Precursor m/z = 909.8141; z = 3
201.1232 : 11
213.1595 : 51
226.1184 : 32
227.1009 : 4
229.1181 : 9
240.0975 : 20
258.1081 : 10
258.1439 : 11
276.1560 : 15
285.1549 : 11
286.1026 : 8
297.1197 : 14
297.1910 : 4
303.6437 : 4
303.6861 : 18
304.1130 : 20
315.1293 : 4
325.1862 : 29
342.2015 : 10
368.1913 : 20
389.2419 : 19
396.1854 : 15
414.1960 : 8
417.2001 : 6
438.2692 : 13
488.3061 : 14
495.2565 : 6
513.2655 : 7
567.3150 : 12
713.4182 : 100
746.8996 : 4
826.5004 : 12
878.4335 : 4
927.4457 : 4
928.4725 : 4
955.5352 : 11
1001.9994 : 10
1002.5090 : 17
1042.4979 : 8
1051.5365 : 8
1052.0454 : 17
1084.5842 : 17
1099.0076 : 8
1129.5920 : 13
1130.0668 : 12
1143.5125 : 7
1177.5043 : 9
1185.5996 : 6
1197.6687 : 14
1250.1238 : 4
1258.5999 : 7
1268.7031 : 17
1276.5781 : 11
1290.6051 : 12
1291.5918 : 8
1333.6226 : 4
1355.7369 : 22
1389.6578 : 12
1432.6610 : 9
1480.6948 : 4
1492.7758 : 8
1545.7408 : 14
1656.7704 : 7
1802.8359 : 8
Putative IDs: {"LVEQGVVFTDFHSALEEIPQVIEK": "99%"}
Mods: none | Chemical formula: C125H195N29O39 | Precursor error: +1.4 ppm | Intensity explained: 68% | Cleavages seen: 17 of 23 | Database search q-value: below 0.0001 | Precursor neutral mass: 2726.420 Da | Residues the ladder does not order: L1-V2, G5-V6, T9-F11, P19-Q20, E23-K24
Labelled peaks:
internal VE-CO	201.1232
b2+	213.1595
internal PQ	226.1184
internal VE	229.1181
internal EQ-H2O	240.0975
internal EQ	258.1081
y2-H2O+	258.1439
y2+	276.1560
internal QGV	285.1549
internal EQG-H2O	297.1197
internal EQG	315.1293
internal PQV	325.1862
b3+	342.2015
y3+	389.2419
internal VEQG	414.1960
internal IPQV	438.2692
y4+	488.3061
internal PQVIE	567.3150
y6+	713.4182
y13++	746.8996
y7+	826.5004
b16-NH3++	878.4335
y16++	928.4725
y8+	955.5352
y17++	1001.9994
y17++ iso1	1002.5090
y18++	1051.5365
y18++ iso1	1052.0454
y9+	1084.5842
y20++	1129.5920
y10+	1197.6687
y11+	1268.7031
y12+	1355.7369
y13+	1492.7758

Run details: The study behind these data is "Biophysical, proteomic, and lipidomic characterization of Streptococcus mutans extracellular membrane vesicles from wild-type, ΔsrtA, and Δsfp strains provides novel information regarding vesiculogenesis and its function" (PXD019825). This sample is of Streptococcus mutans serotype C origin. Experimental condition: material: cytoplasmic membrane; medium: Terleckyj defined medium; genotype: wild type. Proteins were proteolysed with trypsin. The spectra were recorded on Q Exactive HF.